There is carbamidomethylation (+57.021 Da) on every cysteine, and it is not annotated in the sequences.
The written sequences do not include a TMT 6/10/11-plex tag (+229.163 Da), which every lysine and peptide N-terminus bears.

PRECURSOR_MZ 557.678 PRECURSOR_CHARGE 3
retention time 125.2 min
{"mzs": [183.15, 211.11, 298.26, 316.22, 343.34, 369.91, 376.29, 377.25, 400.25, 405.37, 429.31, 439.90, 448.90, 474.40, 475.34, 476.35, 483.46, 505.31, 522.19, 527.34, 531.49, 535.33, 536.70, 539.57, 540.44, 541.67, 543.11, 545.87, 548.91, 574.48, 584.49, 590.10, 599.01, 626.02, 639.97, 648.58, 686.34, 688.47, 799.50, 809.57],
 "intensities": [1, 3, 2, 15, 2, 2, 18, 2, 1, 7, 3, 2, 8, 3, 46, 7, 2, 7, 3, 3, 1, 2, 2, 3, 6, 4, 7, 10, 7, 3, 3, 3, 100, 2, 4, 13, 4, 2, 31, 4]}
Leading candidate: ILAGPGASSNVVK
Estimated probability: 99%
Modifications: only the fixed ones | Formula: C69[13C]8H133N17[15N]2O21 | Theoretical neutral mass: 1670.0133 Da | Intensity explained: 65% | Backbone bonds with an ion: 9 of 12 | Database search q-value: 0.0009 | Precursor neutral mass: 1670.012 Da
Fragment annotation:
b6^2	369.91
y1	376.29
y1 isotope	377.25
b7^2	405.37
b8^2	448.90
y2	475.34
y2 isotope	476.35
b9-18^2	483.46
b3	527.34
b10-18^2	540.44
y3	574.48
b4	584.49
b11^2	599.01
b12^2	648.58
y4	688.47
b7	809.57

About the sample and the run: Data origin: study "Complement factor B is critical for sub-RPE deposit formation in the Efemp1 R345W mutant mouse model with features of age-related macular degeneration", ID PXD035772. Sampled organism(s): Mus musculus. Protein digestion was performed with trypsin. The mass spectrometer used was Orbitrap Fusion Lumos, with CID as the fragmentation method. MS2 resolution: low (0.5 m/z tolerance).